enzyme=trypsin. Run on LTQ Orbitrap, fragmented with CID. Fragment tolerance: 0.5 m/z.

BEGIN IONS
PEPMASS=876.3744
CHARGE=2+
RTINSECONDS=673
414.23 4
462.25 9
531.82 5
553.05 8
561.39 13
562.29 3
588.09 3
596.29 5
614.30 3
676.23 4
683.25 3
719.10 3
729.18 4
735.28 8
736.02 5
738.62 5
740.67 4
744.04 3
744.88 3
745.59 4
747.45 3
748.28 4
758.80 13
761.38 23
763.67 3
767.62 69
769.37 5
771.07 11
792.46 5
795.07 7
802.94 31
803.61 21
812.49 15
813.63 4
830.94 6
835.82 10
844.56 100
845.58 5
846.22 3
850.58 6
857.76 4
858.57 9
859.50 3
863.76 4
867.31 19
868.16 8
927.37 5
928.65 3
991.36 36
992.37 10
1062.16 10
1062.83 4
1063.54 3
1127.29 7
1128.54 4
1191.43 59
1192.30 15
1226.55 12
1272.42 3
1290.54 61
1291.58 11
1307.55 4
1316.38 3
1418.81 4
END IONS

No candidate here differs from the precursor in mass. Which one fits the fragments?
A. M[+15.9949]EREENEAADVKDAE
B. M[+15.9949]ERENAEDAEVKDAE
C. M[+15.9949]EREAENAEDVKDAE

Option B: M[+15.9949]ERENAEDAEVKDAE. Matching b and y ions: 12 for A, 15 for B and 11 for C.

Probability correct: 0.99
Ion assignments: 462.25 = y4, 561.39 = y5, 761.38 = y7, 676.23 = b5, 747.45 = b6, 991.36 = b8, 1191.43 = b10, 1290.54 = b11, 767.62 = b13++, 802.94 = y14++ or b14++, 867.31 = precursor-H2O++, 992.37 = b8 isotope, 1192.30 = b10 isotope, 1291.58 = b11 isotope